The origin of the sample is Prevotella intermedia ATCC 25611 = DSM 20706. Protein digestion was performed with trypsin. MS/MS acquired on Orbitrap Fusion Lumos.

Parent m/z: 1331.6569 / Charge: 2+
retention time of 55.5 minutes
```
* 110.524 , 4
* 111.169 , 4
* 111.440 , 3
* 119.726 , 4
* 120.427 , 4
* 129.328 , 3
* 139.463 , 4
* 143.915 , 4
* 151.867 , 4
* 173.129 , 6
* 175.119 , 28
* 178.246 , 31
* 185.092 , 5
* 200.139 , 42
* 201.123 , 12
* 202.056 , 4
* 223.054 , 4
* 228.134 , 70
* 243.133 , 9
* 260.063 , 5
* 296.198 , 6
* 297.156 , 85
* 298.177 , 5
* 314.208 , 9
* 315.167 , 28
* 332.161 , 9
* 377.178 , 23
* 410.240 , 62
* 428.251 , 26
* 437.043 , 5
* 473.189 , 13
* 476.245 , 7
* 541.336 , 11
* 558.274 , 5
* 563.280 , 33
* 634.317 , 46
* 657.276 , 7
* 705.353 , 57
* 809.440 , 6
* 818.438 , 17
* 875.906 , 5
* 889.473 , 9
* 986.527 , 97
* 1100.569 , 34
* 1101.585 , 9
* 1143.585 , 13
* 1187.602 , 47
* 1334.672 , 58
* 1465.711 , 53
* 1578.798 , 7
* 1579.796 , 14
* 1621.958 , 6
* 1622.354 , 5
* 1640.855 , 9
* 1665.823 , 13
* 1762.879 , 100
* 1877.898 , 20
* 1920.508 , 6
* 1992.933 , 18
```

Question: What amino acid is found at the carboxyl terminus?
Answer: R, that is, arginine.

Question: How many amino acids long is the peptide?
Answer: Its length is 25 residues.

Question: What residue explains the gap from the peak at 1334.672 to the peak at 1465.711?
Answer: Spacing 131.039 -> methionine (M), residue mass 131.040.

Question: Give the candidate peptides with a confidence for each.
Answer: NISIIEDDPSLMFSNPALAASVSDR
Estimated confidence: firm
Other possibilities: n/a

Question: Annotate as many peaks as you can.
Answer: 173.129 = internal IS-CO | 175.119 = y1 | 185.092 = internal PS | 200.139 = a2 | 201.123 = internal IS | 228.134 = b2 | 243.133 = internal IE | 296.198 = internal ISI-H2O | 297.156 = b3-H2O | 298.177 = internal PSL | 314.208 = internal ISI | 315.167 = b3 | 377.178 = y3 | 410.240 = b4-H2O | 428.251 = b4 | 473.189 = internal IEDD | 476.245 = y4 | 541.336 = b5 | 563.280 = y5 | 634.317 = y6 | 705.353 = y7 | 818.438 = y8 | 889.473 = y9 | 986.527 = y10 | 1100.569 = y11 | 1187.602 = y12 | 1334.672 = y13 | 1465.711 = y14 | 1578.798 = y15 | 1579.796 = y15+i | 1665.823 = y16 | 1762.879 = y17 | 1877.898 = y18 | 1992.933 = y19